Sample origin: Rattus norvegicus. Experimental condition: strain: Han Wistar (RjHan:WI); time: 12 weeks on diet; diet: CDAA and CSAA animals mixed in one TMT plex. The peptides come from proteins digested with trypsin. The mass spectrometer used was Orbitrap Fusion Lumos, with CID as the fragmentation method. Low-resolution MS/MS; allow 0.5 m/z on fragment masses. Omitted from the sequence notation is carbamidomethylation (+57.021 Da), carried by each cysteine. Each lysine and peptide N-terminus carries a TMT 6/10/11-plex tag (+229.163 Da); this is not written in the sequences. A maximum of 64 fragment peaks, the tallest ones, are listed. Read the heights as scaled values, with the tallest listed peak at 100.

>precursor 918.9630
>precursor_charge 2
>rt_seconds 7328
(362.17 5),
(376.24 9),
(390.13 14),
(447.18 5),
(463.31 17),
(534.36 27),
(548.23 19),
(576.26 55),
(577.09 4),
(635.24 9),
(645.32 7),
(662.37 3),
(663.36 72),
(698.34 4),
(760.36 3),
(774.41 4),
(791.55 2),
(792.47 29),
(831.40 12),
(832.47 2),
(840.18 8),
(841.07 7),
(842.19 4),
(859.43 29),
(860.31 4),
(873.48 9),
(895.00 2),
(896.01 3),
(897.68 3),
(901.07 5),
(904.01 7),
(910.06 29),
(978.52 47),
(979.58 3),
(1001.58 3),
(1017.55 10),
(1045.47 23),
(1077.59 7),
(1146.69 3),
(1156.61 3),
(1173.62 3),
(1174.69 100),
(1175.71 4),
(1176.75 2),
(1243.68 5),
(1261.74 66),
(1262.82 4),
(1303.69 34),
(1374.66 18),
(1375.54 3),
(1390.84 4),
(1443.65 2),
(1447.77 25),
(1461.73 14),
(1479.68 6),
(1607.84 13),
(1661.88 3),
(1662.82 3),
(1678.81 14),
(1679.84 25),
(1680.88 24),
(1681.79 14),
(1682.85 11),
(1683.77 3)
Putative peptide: CGESPVWEEASK - 99%
Theoretical neutral mass: 1835.9129 Da | Protein: Regucalcin (Rgn, Q03336) | Residues: 16-27 | Organism: Rattus norvegicus
Marked peaks:
- 376.24: y1
- 463.31: y2
- 534.36: y3
- 792.47: y5
- 978.52: y6
- 1077.59: y7
- 1174.69: y8
- 1261.74: y9
- 1390.84: y10
- 1447.77: y11
- 390.13: b1
- 447.18: b2
- 576.26: b3
- 760.36: b5
- 859.43: b6
- 1045.47: b7
- 1303.69: b9
- 1374.66: b10
- 1461.73: b11
- 774.41: y5-H2O
- 1243.68: y9-H2O
- 1443.65: b11-H2O
- 362.17: a1
- 548.23: a3
- 635.24: a4
- 831.40: a6
- 1017.55: a7
- 663.36: b4 or y4
- 910.06: precursor-H2O++
- 577.09: b3 iso1
- 860.31: b6 iso1
- 979.58: y6 iso1
- 1175.71: y8 iso1
- 1262.82: y9 iso1
- 1375.54: b10 iso1